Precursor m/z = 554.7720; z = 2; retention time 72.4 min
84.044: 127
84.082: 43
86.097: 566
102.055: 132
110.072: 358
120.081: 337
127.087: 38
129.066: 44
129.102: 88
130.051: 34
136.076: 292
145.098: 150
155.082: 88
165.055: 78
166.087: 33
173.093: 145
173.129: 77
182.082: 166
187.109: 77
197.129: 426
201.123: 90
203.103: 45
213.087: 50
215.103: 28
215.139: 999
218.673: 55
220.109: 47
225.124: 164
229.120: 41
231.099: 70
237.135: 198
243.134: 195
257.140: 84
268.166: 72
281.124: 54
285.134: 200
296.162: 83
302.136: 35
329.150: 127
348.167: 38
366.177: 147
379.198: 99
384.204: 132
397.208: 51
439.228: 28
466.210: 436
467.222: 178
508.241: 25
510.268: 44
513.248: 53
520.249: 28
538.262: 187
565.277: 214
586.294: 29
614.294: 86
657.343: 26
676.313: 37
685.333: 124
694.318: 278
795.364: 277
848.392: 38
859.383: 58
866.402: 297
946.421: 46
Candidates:
  ELATEVHFY, probability 0.99
PTMs: none | Molecular formula: C52H73N11O16 | Calculated mass: 1107.5237 Da | Precursor mass error: +5.2 ppm | Share of listed intensity explained: 78% | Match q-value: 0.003 | From protein: Damage-control phosphatase ARMT1 (ARMT1, Q9H993) | Position in protein: 273-281 | Species: Homo sapiens | Measured neutral mass: 1107.529 Da | Order not shown by the fragments: E1-L2
Fragment assignments: 84.044 imm E-H2O, 86.097 imm L/I, 102.055 a1, 110.072 imm H, 120.081 imm F, 136.076 imm Y, 145.098 internal-AT-CO, 155.082 internal-AT-H2O, 173.093 internal-AT, 182.082 y1, 201.123 internal-EV-CO, 203.103 internal-TE-CO, 213.087 internal-TE-H2O, 215.139 a2, 225.124 b2-H2O, 229.120 internal-EV, 231.099 internal-TE, 237.135 internal-VH, 243.134 b2, 257.140 internal-HF-CO, 285.134 internal-HF, 296.162 b3-H2O, 302.136 internal-ATE, 329.150 y2, 348.167 internal-EVH-H2O, 366.177 internal-EVH, 384.204 internal-VHF, 397.208 b4-H2O, 466.210 y3, 467.222 internal-TEVH, 513.248 internal-EVHF, 565.277 y4, 676.313 y5-H2O, 694.318 y5, 795.364 y6, 848.392 y7-H2O, 866.402 y7

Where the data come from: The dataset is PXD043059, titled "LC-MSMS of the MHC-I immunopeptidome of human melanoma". Organism of origin: Homo sapiens. Conditions of this sample: extract: MHC class I immunoprecipitated peptides. These are peptides measured without any protease digest. What were the spectra measured on? orbitrap.